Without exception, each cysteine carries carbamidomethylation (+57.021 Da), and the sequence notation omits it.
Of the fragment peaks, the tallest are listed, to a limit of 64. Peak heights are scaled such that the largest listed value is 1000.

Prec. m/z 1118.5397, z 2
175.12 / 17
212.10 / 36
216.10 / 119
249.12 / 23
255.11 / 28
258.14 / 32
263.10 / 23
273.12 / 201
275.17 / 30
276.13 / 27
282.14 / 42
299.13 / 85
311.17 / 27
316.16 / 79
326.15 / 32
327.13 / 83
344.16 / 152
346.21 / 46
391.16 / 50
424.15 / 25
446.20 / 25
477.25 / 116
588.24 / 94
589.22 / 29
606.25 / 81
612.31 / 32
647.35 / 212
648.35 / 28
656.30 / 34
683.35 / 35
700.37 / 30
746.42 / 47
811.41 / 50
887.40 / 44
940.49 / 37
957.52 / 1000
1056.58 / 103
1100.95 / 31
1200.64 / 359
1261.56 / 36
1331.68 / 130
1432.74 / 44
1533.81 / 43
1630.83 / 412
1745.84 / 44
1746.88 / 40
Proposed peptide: TNGAFDPTTMGSVPNVGLMAQK (prob. 0.99)
PTMs: none; Error: -0.7 ppm; Cleavages seen: 15 of 21; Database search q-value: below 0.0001; Source protein: Isocitrate dehydrogenase [NADP] (idh, Q9I0L4); Residues: 395-416; Species: Pseudomonas aeruginosa; Observed mass: 2235.065 Da
Explained peaks:
- 275.17: y2
- 346.21: y3
- 477.25: y4
- 647.35: y6
- 746.42: y7
- 957.52: y9
- 1056.58: y10
- 1200.64: y12
- 1331.68: y13
- 1432.74: y14
- 1630.83: y16
- 1745.84: y17
- 216.10: b2
- 273.12: b3
- 344.16: b4
- 606.25: b6
- 258.14: y2-NH3
- 940.49: y9-NH3
- 255.11: b3-H2O
- 326.15: b4-H2O
- 327.13: b4-NH3
- 588.24: b6-H2O
- 589.22: b6-NH3
- 887.40: b9-H2O
- 1261.56: b13-H2O
- 316.16: a4
- 212.10: int. PN
- 263.10: int. FD
- 276.13: int. GAF
- 311.17: int. VPN
- 391.16: int. GAFD

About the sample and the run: The origin of the sample is Pseudomonas aeruginosa PAO1. Recorded for this sample: material: cells; medium: M9 minimal medium; time: 16 h (mid-log phase). The protein sample was treated with trypsin for digestion. Measurements were performed with Q Exactive as the instrument.